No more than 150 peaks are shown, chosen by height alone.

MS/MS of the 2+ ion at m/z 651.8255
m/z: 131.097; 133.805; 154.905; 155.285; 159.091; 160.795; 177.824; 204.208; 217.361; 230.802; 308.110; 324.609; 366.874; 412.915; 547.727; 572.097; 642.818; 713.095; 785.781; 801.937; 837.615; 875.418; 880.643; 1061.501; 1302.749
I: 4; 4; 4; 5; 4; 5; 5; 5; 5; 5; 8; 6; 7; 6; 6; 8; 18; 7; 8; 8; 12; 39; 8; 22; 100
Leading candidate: QLWTGGEDGALR
Certainty: 0.60
Observed mass: 1301.636 Da
Assignments: Imm-W at 159.091; prec-H2O 2+ at 642.818; y(9) at 875.418; y(10) at 1061.501

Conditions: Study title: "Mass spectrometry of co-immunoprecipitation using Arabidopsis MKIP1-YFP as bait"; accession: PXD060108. Organism of origin: Arabidopsis thaliana. Recorded for this sample: strain: Col-0; extract: anti-YFP co-immunoprecipitate. Protease: trypsin. Spectrometer: Q Exactive. Where isotope peaks gave a fragment's charge, it was converted to its singly charged m/z.